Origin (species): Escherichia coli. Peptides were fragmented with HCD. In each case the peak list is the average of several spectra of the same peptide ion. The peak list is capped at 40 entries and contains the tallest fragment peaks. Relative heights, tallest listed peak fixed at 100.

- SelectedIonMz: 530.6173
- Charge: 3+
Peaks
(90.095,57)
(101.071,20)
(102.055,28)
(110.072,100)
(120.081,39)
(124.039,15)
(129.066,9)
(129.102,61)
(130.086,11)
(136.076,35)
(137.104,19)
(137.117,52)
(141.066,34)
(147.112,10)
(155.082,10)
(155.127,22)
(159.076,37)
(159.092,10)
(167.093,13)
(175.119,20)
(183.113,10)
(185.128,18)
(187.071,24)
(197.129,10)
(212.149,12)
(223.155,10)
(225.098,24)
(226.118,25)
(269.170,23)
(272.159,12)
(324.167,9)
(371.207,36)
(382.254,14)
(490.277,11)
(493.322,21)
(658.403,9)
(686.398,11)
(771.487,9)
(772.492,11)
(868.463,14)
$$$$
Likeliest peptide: GEVVSHIASDNVLGGK[+8.0142] (prob. 0.90)
Modified residues: a heavy SILAC label on K16; Matched intensity: 38%; Cleavages seen: 6 of 15; Protein: Ribose import binding protein RbsB (rbsB, P02925); Protein's organism: Escherichia coli; Order taken from the database: G1-E2, V3-I7, A8-V12
Peak labels:
155.13	y1
212.15	y2
269.17	y3
382.25	y4
868.46	y9
187.07	b2
137.12	y1-H2O
159.08	a2
272.16	int IAS
324.17	int VSH
102.06	immonium E
110.07	immonium H